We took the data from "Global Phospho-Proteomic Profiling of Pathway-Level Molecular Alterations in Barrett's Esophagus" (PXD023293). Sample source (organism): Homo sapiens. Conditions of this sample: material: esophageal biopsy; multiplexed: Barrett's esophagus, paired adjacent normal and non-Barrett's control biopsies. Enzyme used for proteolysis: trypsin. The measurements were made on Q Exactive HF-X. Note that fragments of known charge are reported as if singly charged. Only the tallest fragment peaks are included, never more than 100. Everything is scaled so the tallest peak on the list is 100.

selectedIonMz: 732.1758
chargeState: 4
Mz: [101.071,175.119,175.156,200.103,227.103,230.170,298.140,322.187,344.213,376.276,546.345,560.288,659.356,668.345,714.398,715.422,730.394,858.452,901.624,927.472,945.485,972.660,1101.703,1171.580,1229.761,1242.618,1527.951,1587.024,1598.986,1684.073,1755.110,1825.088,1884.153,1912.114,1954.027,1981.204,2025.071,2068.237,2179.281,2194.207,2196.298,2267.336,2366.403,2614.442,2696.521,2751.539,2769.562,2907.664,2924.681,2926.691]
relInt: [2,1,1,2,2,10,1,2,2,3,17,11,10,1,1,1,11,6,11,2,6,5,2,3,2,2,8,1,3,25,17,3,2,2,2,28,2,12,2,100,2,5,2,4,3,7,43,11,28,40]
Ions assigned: 1981.204 [y12] | 1684.073 [y9] | 1755.110 [y10] | 2068.237 [y13] | 560.288 [b3] | 730.394 [b5] | 901.624 [y4] | 230.170 [tag ion] | 659.356 [b4] | 945.485 [b7] | 858.452 [b6] | 972.660 [y5] | 2267.336 [y15] | 376.276 [y1] | 1171.580 [b9] | 1954.027 [b14] | 1229.761 [y7] | 1242.618 [b10] | 2366.403 [y16] | 927.472 [b7-H2O] | 344.213 [b1] | 1884.153 [y11] | 1101.703 [y6] | 101.071 [immonium Q] | 2179.281 [y14-NH3] | 2196.298 [y14] | 2025.071 [b15] | 1587.024 [y8] | 298.140 [internal PEA]
Proposed sequence: [TMT6plex]-NTDVAQSPEAPK[TMT6plex]QEAPAK[TMT6plex]K[TMT6plex] (confident)
Modifications: a TMT 6/10/11-plex tag on the N-terminus, a TMT 6/10/11-plex tag on K12, a TMT 6/10/11-plex tag on K18 and a TMT 6/10/11-plex tag on K19
Formula: C117[13C]16H221N29[15N]4O39
Mass error: -0.1 ppm
Cleavages seen: 15 of 18
Source protein: Ribosome-binding protein 1 (RRBP1, Q9P2E9)
Protein's organism: Homo sapiens
Measured neutral mass: 2924.674 Da
Stretches of unproven order: T2-D3, P16-K18